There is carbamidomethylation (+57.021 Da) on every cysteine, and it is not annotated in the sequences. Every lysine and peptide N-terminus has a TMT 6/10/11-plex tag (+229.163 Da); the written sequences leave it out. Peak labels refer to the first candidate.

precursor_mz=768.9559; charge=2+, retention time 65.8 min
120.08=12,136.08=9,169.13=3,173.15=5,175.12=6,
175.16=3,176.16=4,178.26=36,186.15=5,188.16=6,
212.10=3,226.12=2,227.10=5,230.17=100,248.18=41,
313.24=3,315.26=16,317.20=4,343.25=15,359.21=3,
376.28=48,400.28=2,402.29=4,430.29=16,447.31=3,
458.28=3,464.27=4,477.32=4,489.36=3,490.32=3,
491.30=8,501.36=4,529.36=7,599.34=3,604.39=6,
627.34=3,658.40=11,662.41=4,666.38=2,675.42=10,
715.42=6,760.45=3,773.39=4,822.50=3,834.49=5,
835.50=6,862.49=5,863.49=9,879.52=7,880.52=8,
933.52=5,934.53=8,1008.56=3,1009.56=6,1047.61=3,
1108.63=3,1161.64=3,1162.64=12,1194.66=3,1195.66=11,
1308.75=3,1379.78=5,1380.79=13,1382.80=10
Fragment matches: y1+ = 376.28 | y2+ = 491.30 | y3+ = 604.39 | y4+ = 675.42 | y5+ = 822.50 | y6+ = 879.52 | y7+ = 1008.56 | y9+ = 1194.66 | b1+ = 343.25 | b2+ = 430.29 | b3+ = 529.36 | b4+ = 658.40 | b5+ = 715.42 | b6+ = 862.49 | b7+ = 933.52 | b9+ = 1161.64 | a1+ = 315.26 | a2+ = 402.29 | a3+ = 501.36 | a6+ = 834.49 | imm F = 120.08 | cleaved tag = 230.17
Peptide candidates:
1. LSVEGFALDK 0.99
Elemental formula: C65[13C]8H119N13[15N]2O20
Monoisotopic mass: 1535.8965 Da
Mass error: +0.5 ppm
Matched intensity: 52%
Order not shown by the fragments: none

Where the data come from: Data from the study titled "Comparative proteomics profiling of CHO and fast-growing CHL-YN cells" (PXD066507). Organism(s): Cricetulus griseus. Sample details: tmt channels: CHO-K1-IgG cells, CHL-YN-IgG cells, lung tissue (triplicates); fraction: 12. The digestion used trypsin. Instrument: Orbitrap Fusion Lumos (fragmentation by HCD).